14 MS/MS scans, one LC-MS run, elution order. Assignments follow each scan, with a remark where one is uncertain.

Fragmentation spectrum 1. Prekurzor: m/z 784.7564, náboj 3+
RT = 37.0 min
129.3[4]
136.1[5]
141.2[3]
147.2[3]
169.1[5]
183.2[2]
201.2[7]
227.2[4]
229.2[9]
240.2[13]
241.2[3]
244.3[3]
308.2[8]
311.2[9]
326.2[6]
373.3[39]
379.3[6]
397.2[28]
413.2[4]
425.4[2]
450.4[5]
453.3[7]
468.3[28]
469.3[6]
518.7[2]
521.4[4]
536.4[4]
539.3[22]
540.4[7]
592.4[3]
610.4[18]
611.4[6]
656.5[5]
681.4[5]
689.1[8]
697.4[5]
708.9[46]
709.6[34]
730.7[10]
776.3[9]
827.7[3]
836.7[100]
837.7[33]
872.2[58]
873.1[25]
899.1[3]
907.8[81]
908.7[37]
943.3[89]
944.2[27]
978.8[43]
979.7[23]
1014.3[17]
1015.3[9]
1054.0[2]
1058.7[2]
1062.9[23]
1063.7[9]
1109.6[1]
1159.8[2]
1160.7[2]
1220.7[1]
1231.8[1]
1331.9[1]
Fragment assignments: {"147.2": "y1 +K", "244.3": "y2 +P", "1058.7": "y10", "1159.8": "y11 +T", "1331.9": "y13 +TA", "730.7": "y15^2 +GA", "836.7": "y17^2 +PD", "872.2": "y18^2 +A", "907.8": "y19^2 +A", "943.3": "y20^2 +A", "978.8": "y21^2 +A", "1014.3": "y22^2 +A", "1062.9": "y23^2 +P", "708.9": "y23^3", "229.2": "b2 +[+26.0157]-DS", "326.2": "b3 +P", "397.2": "b4 +A", "468.3": "b5 +A", "539.3": "b6 +A", "610.4": "b7 +A", "681.4": "b8 +A", "129.3": "y1-H2O", "227.2": "y2-NH3", "827.7": "y17-H2O^2", "308.2": "b3-H2O", "379.3": "b4-H2O", "450.4": "b5-H2O", "521.4": "b6-H2O", "592.4": "b7-H2O", "201.2": "a2", "469.3": "b5+i", "540.4": "b6+i", "611.4": "b7+i", "1160.7": "y11+i"}
Matches: {"[+26.0157]-DSPAAAAAPDGATATKPKPPPIGPK": "40%", "other": "60%"}

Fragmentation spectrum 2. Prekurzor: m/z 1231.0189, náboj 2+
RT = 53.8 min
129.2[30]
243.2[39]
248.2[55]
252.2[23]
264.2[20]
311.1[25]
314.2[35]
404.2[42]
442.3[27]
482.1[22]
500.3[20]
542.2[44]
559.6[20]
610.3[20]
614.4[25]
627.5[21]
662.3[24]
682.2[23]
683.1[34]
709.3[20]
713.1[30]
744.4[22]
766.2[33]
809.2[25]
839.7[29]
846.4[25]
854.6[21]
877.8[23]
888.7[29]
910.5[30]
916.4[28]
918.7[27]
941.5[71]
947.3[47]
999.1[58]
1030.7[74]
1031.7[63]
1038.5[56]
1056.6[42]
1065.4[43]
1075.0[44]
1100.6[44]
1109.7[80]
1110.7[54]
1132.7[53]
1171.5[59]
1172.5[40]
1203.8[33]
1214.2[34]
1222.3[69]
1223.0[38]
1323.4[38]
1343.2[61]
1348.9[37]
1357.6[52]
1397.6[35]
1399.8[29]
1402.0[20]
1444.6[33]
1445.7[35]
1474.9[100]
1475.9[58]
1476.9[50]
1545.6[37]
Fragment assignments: {"248.2": "y2 +TK", "404.2": "y4 +GV", "682.2": "y6 +YD", "941.5": "y9 +GSD", "1056.6": "y10 +D", "1171.5": "y11 +D", "1357.6": "y12 +W", "1444.6": "y13 +S", "1545.6": "y14 +T", "243.2": "b2 +LE", "314.2": "b3 +A", "442.3": "b4 +Q", "614.4": "b6 +GN[+0.9840]", "916.4": "b10", "129.2": "y1-H2O", "482.1": "b5-NH3", "1222.3": "prec-H2O^2", "1172.5": "y11+i", "1445.7": "y13+i"}
Matches: {"LEAQGN[+0.9840]STGGTSWDDGSDYDGVTK": "90%", "LEAQ[+0.9840]GNSTGGTSWDDGSDYDGVTK": "10%"}

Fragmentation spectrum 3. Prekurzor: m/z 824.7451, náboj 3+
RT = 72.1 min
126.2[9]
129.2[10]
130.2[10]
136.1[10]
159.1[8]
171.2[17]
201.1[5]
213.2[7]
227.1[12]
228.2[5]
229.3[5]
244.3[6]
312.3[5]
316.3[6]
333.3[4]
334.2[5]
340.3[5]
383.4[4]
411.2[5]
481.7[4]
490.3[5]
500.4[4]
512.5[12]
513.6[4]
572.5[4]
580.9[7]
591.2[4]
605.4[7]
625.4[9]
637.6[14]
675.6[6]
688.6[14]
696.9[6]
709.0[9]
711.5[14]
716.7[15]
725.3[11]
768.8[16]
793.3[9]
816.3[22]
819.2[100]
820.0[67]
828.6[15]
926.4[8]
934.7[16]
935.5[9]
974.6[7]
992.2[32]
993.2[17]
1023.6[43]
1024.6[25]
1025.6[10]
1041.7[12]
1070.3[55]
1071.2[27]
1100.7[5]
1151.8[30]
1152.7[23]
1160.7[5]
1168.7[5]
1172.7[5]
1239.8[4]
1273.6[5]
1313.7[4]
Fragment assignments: {"625.4": "y5", "926.4": "y8 +TTV", "1023.6": "y9 +P", "1160.7": "y10 +H", "580.9": "y10^2", "828.6": "y14^2", "934.7": "y16^2 +LV", "992.2": "y17^2 +D", "1041.7": "y18^2 +V", "1070.3": "y19^2 +G", "1151.8": "y20^2 +Y", "171.2": "b1 +[+42.0106]-K", "334.2": "b2 +Y", "490.3": "b4 +GV", "605.4": "b5 +D", "725.3": "b12^2", "709.0": "b18^3", "244.3": "y2-H2O", "316.3": "b2-H2O", "512.5": "y9^2 or y4", "819.2": "prec-H2O^3", "136.1": "Y immonium", "1024.6": "y9+i"}
Matches: {"[+42.0106]-KYGVDLVC[+57.0215]FTSHPTTVIYSSR": "80%", "other": "20%"}

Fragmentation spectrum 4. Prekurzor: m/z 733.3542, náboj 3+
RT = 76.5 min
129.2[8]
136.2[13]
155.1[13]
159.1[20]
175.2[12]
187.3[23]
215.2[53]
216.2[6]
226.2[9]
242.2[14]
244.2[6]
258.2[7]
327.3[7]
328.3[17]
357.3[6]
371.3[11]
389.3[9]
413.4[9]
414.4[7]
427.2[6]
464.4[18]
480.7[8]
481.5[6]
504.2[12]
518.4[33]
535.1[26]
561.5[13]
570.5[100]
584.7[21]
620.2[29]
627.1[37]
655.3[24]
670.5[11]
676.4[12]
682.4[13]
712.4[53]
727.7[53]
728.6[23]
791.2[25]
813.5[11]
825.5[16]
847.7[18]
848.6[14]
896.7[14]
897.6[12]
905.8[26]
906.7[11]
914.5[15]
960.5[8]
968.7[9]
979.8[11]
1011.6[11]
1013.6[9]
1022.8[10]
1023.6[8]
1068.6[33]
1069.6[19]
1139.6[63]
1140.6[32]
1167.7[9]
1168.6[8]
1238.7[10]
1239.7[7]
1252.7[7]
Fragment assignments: {"175.2": "y1 +R", "518.4": "y4 +PVF", "655.3": "y5 +H", "328.3": "y5^2", "712.4": "y6 +G", "825.5": "y7 +L", "413.4": "y7^2", "1011.6": "y8 +W", "1068.6": "y9 +G", "535.1": "y9^2", "1167.7": "y10 +V", "584.7": "y10^2", "1238.7": "y11 +A", "620.2": "y11^2", "676.4": "y12^2 +I", "791.2": "y15^2 +GDG", "905.8": "y17^2 +DN", "1022.8": "y19^2 +SM[+15.9949]", "155.1": "b2 +[+26.0157]-AG", "242.2": "b3 +S", "389.3": "b4 +M[+15.9949]", "504.2": "b5 +D", "960.5": "b10", "480.7": "b10^2", "896.7": "y17-H2O^2", "371.3": "b4-H2O", "727.7": "prec-H2O^3", "159.1": "W immonium", "1069.6": "y9+i", "1168.6": "y10+i", "1239.7": "y11+i"}
Matches: {"[+26.0157]-AGSM[+15.9949]DNGDGIAVGWLGHPVFR": "85%", "other": "15%"}

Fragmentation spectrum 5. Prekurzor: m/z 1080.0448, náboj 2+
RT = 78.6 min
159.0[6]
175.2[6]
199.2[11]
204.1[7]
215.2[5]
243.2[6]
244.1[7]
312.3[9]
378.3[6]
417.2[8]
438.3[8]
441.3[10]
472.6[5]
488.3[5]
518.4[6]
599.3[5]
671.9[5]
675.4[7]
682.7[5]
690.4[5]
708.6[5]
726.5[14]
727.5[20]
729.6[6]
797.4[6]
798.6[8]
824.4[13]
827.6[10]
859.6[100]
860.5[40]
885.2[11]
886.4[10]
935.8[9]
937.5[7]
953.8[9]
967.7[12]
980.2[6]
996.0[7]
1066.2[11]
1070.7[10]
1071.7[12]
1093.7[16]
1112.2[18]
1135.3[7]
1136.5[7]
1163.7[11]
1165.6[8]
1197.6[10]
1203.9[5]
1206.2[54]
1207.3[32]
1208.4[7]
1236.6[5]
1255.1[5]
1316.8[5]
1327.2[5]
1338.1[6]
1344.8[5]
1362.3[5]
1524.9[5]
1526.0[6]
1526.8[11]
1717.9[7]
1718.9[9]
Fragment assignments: {"204.1": "y2 +GK", "438.3": "y4 +SM[+15.9949]", "797.4": "y7 +DMI", "1163.7": "y11", "690.4": "y13^2 +SE", "1717.9": "y17", "859.6": "y17^2", "199.2": "b2 +VV", "312.3": "b3 +I", "441.3": "b4 +E", "1344.8": "b14-NH3", "1070.7": "prec-H2O^2"}
Matches: {"VVIEPPSGSEPVGLDMISM[+15.9949]GK via the M+1 peak": "90%", "VVIEPPSGSEPVGLDM[+15.9949]ISMGK via the M+1 peak": "10%"}

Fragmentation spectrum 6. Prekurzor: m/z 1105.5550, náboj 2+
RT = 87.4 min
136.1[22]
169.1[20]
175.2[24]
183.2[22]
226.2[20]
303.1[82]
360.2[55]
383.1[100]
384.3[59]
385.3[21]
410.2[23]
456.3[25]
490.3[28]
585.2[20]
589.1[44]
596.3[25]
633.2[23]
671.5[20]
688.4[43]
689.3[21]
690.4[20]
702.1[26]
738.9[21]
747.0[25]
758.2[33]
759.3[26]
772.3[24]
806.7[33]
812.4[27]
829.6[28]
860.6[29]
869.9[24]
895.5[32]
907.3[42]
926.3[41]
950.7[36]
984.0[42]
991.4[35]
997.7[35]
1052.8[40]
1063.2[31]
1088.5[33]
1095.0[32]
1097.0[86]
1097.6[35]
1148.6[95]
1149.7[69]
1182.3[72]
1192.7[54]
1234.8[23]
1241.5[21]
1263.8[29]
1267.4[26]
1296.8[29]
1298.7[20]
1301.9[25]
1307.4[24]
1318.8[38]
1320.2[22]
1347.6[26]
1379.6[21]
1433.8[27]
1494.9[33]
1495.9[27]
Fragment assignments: {"175.2": "y1 +R", "303.1": "y2 +Q", "589.1": "y5 +NGD", "688.4": "y6 +V", "1148.6": "y10", "1318.8": "y12 +GL", "1433.8": "y13 +D", "869.9": "y16^2 +C[+57.0215]GS", "926.3": "y17^2 +L", "360.2": "b3 +[+26.0157]-YGL", "633.2": "b5 +LC[+57.0215]", "1296.8": "b12", "671.5": "y6-NH3", "1097.0": "prec-H2O^2", "136.1": "Y immonium", "689.3": "y6+i", "1149.7": "y10+i"}
Matches: {"[+26.0157]-YGLLC[+57.0215]GSDGLPHLIVNGDQR": "80%", "other": "20%"}

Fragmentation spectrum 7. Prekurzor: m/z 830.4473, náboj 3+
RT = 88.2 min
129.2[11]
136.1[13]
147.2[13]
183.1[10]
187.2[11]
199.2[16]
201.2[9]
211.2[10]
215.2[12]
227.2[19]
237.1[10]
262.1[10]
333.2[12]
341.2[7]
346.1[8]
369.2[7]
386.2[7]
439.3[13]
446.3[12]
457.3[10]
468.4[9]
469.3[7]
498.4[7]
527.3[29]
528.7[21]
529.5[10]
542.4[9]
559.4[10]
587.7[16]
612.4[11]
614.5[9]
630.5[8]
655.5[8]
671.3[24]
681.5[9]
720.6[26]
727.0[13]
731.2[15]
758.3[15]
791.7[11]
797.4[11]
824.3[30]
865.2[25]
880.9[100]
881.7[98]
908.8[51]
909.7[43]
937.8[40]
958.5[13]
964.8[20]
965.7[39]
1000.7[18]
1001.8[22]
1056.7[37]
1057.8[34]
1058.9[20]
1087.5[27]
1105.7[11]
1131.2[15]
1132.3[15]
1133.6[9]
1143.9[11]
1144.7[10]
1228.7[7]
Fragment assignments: {"147.2": "y1 +K", "187.2": "y3^2 +LL", "614.5": "y6 +IAG", "671.3": "y7 +G", "758.3": "y8 +S", "964.8": "y19^2", "1000.7": "y20^2 +A", "1131.2": "y22^2 +FN", "227.2": "b2 +LL", "937.8": "b18^2", "1087.5": "y11-H2O", "346.1": "a3", "865.2": "y17^2 or b16^2", "908.8": "b17^2 or y18^2", "1105.7": "y11 or b22-H2O^2"}
Matches: {"LLFNAISGTSMSC[+57.0215]PHISGIAGLLK via the M+2 peak": "90%"}

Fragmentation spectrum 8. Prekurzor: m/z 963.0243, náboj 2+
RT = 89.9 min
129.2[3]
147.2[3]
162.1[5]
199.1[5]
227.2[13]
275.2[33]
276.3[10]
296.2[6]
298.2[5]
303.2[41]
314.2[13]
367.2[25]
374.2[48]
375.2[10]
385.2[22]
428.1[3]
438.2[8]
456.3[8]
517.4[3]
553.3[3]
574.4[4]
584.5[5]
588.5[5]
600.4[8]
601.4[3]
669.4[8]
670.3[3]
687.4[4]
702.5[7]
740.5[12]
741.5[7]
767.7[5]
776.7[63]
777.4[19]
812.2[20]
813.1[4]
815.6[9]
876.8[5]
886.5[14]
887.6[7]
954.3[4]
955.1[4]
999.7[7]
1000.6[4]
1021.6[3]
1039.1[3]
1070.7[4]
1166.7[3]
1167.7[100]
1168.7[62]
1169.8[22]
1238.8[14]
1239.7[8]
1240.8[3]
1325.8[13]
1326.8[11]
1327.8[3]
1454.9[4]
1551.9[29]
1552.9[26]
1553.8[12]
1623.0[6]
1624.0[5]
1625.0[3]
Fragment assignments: {"147.2": "y1 +K", "517.4": "y4 +QIE", "588.5": "y5 +A", "702.5": "y6 +N", "815.6": "y7 +L", "886.5": "y8 +A", "999.7": "y9 +L", "1070.7": "y10 +A", "1167.7": "y11 +P", "584.5": "y11^2", "1238.8": "y12 +A", "1325.8": "y13 +S", "1454.9": "y14 +E", "1551.9": "y15 +P", "776.7": "y15^2", "1623.0": "y16 +A", "812.2": "y16^2", "303.2": "b2 +[+26.0157]-LY", "374.2": "b3 +A", "600.4": "b5 +PE", "687.4": "b6 +S", "129.2": "y1-H2O", "669.4": "b6-H2O", "740.5": "b7-H2O", "1021.6": "b10-H2O", "275.2": "a2", "375.2": "b3+i", "601.4": "b5+i", "741.5": "b7-H2O+i", "887.6": "y8+i", "1000.6": "y9+i", "1168.7": "y11+i", "1239.7": "y12+i", "1326.8": "y13+i", "1552.9": "y15+i", "1624.0": "y16+i"}
Matches: {"[+26.0157]-LYAPESAPALALNAQIEK": "80%", "other": "20%"}

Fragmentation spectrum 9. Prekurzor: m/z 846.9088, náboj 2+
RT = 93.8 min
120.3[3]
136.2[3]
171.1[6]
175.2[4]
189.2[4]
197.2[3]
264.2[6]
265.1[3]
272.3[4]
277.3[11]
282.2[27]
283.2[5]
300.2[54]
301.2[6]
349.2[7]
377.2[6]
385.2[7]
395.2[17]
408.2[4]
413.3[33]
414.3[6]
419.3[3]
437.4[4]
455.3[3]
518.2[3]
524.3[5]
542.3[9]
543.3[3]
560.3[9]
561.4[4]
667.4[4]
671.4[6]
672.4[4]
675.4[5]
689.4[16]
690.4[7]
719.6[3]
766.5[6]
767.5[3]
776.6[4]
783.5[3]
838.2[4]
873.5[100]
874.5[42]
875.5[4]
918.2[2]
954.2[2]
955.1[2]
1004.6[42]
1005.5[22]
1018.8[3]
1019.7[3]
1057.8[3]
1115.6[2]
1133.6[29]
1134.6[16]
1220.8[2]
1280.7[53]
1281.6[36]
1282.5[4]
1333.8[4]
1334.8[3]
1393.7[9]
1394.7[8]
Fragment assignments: {"175.2": "y1 +R", "419.3": "y3 +IM", "561.4": "y5 +AA", "675.4": "y7 +GG", "776.6": "y8 +T", "873.5": "y9 +P", "437.4": "y9^2", "1004.6": "y10 +M", "1133.6": "y11 +E", "1280.7": "y12 +F", "1393.7": "y13 +I", "300.2": "b2 +[+42.0106]-EQ", "413.3": "b3 +I", "560.3": "b4 +F", "689.4": "b5 +E", "282.2": "b2-H2O", "395.2": "b3-H2O", "542.3": "b4-H2O", "671.4": "b5-H2O", "272.3": "a2", "385.2": "a3", "414.3": "b3+i", "690.4": "b5+i", "874.5": "y9+i", "1005.5": "y10+i", "1134.6": "y11+i", "1281.6": "y12+i", "1394.7": "y13+i"}
Matches: {"[+42.0106]-EQIFEMPTGGAAIMR": "60%", "other": "40%"}

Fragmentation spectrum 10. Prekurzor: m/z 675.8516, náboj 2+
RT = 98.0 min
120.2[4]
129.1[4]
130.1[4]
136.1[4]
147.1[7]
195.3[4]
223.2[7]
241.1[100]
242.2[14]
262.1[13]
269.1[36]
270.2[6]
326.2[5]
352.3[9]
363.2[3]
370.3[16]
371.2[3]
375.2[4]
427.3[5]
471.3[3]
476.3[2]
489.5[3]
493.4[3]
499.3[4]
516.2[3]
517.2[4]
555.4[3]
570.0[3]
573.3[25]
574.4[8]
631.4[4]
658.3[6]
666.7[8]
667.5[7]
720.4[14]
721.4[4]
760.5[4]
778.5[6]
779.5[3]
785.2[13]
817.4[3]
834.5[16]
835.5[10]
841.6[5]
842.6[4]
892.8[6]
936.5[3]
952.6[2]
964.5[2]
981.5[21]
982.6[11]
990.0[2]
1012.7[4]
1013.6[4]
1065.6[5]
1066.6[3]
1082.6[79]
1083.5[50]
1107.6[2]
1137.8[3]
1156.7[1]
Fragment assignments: {"147.1": "y1 +K", "262.1": "y2 +D", "375.2": "y3 +I", "476.3": "y4 +T", "573.3": "y5 +P", "720.4": "y6 +F", "834.5": "y7 +N", "981.5": "y8 +F", "1082.6": "y9 +T", "269.1": "b2 +[+26.0157]-EI", "370.3": "b3 +T", "517.2": "b4 +F", "631.4": "b5 +N", "778.5": "b6 +F", "129.1": "y1-H2O", "555.4": "y5-H2O", "817.4": "y7-NH3", "964.5": "y8-NH3", "1065.6": "y9-NH3", "352.3": "b3-H2O", "499.3": "b4-H2O", "760.5": "b6-H2O", "241.1": "a2", "120.2": "F immonium", "371.2": "b3+i", "574.4": "y5+i", "721.4": "y6+i", "779.5": "b6+i", "835.5": "y7+i", "982.6": "y8+i", "1066.6": "y9-NH3+i", "1083.5": "y9+i"}
Matches: {"[+26.0157]-EITFNFPTIDK": "90%"}

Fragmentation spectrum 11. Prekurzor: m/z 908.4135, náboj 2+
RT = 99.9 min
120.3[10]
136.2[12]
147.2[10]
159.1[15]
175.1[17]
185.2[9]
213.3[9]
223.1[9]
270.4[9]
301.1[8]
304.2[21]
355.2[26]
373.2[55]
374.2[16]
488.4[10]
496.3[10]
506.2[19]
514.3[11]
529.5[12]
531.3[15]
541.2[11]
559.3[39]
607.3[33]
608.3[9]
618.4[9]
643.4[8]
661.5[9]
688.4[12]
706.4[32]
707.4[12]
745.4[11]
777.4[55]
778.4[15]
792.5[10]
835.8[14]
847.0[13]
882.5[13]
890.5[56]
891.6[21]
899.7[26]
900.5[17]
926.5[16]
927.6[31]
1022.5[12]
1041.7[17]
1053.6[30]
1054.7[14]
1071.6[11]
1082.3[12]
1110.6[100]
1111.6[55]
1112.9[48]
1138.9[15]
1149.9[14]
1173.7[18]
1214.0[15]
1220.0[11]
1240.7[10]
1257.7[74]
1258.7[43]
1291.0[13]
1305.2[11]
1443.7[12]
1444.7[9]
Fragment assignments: {"175.1": "y1 +R", "304.2": "y2 +E", "506.2": "y4 +SD", "607.3": "y5 +T", "777.4": "y7 +AV", "890.5": "y8 +I", "1053.6": "y9 +Y", "1110.6": "y10 +G", "1257.7": "y11 +F", "1443.7": "y12 +W", "373.2": "b3 +[+42.0106]-ESN", "559.3": "b4 +W", "926.5": "b7 +FGY", "355.2": "b3-H2O", "541.2": "b4-H2O", "745.4": "b6-H2O", "1022.5": "b8-NH3", "531.3": "a4", "688.4": "b5-H2O or y6-H2O", "706.4": "y6 or b5", "899.7": "prec-H2O^2", "120.3": "F immonium", "136.2": "Y immonium", "159.1": "W immonium", "374.2": "b3+i", "608.3": "y5+i", "778.4": "y7+i", "891.6": "y8+i", "1054.7": "y9+i", "1111.6": "y10+i", "1258.7": "y11+i", "1444.7": "y12+i"}
Matches: {"[+42.0106]-ESNWFGYIAVTSDER": "85%", "other": "15%"}

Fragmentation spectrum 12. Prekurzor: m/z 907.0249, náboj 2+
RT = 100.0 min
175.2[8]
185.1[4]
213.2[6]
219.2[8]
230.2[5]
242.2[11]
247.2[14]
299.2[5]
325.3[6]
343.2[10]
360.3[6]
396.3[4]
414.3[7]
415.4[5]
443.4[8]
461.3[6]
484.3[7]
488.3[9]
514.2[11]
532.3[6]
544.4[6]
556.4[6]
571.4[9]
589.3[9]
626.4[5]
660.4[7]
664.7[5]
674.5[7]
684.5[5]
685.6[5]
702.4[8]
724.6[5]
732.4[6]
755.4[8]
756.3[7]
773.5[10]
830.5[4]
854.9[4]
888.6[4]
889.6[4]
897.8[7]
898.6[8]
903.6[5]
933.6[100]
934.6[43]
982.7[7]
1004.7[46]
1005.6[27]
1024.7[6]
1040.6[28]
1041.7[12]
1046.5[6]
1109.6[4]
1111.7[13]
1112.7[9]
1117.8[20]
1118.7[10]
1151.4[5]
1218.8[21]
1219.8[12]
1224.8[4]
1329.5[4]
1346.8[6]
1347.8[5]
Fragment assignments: no assignments
Matches: not identified

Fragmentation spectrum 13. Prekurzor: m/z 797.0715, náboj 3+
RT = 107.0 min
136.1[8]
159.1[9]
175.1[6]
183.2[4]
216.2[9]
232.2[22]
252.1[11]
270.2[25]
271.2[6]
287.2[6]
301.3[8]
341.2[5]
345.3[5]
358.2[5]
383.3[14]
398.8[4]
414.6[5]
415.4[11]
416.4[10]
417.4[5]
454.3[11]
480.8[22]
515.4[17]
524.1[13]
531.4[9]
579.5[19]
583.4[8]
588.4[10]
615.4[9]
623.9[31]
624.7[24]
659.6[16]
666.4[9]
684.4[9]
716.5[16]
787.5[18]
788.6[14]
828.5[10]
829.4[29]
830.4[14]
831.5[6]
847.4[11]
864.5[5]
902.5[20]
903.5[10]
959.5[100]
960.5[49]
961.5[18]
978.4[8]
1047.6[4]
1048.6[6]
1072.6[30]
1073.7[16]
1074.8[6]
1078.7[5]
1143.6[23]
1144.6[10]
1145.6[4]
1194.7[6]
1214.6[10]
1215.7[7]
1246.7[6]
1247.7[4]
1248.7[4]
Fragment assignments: {"175.1": "y1 +R", "232.2": "y2 +G", "345.3": "y3 +I", "531.4": "y5 +DA", "716.5": "y7 +NA", "787.5": "y8 +A", "902.5": "y9 +D", "959.5": "y10 +G", "1072.6": "y11 +L", "1143.6": "y12 +A", "1214.6": "y13 +A", "270.2": "b2 +[+42.0106]-VQ", "383.3": "b3 +L", "454.3": "b4 +A", "583.4": "b5 +E", "684.4": "b6 +T", "847.4": "b7 +Y", "1047.6": "b9 +LS", "588.4": "b10^2 +Q", "1246.7": "b11 +A", "623.9": "b11^2", "659.6": "b12^2 +A", "252.1": "b2-H2O", "666.4": "b6-H2O", "829.4": "b7-H2O", "828.5": "b16-H2O^2", "136.1": "Y immonium", "903.5": "y9+i", "1073.7": "y11+i", "1144.6": "y12+i", "1215.7": "y13+i", "1247.7": "b11+i"}
Matches: {"[+42.0106]-VQLAETYLSQAALGDANADAIGR": "75%", "other": "25%"}

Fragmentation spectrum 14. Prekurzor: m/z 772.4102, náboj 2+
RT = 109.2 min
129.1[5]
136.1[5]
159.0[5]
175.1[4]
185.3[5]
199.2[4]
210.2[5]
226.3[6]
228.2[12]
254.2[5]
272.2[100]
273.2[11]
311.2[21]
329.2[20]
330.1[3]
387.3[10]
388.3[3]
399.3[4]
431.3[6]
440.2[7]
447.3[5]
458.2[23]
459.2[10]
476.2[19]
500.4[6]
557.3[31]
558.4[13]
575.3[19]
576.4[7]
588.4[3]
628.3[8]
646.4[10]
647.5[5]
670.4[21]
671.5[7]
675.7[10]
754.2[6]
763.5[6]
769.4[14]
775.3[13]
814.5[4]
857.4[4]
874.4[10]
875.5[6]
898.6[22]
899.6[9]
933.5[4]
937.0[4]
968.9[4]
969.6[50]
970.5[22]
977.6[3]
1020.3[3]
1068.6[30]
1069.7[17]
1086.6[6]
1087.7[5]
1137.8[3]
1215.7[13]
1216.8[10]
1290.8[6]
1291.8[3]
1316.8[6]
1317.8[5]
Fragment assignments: {"175.1": "y1 +R", "272.2": "y2 +P", "387.3": "y3 +D", "500.4": "y4 +L", "557.3": "y5 +G", "670.4": "y6 +L", "769.4": "y7 +V", "898.6": "y8 +E", "969.6": "y9 +A", "1068.6": "y10 +V", "1215.7": "y11 +F", "1316.8": "y12 +T", "228.2": "b2 +[+42.0106]-AN", "329.2": "b3 +T", "476.2": "b4 +F", "575.3": "b5 +V", "646.4": "b6 +A", "775.3": "b7 +E", "874.4": "b8 +V", "254.2": "y2-H2O", "210.2": "b2-H2O", "311.2": "b3-H2O", "458.2": "b4-H2O", "628.3": "b6-H2O", "857.4": "b8-NH3", "763.5": "prec-H2O^2", "388.3": "y3+i", "558.4": "y5+i", "576.4": "b5+i", "647.5": "b6+i", "671.5": "y6+i", "875.5": "b8+i", "899.6": "y8+i", "1069.7": "y10+i", "1216.8": "y11+i", "1317.8": "y12+i"}
Matches: {"[+42.0106]-ANTFVAEVLGLDPR": "85%", "other": "15%"}

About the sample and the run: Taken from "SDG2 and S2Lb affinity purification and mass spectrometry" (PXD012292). The biological source of the sample is Arabidopsis thaliana. Affinity purification-mass spectrometry was used to identify proteins interacting with the Arabidopsis histone H3K4 methyltransferase SDG2 and the COMPASS-like subunit S2Lb. Immunoprecipitates from myc-SDG2 and S2Lb-GFP expressing seedlings were compared with wild-type seedling controls across biological replicates. Sample details: material: seedlings; time: 10 days old. Cleavage enzyme: trypsin. Instrument used: Orbitrap Fusion. Expect fragment mass errors of up to 0.5 m/z.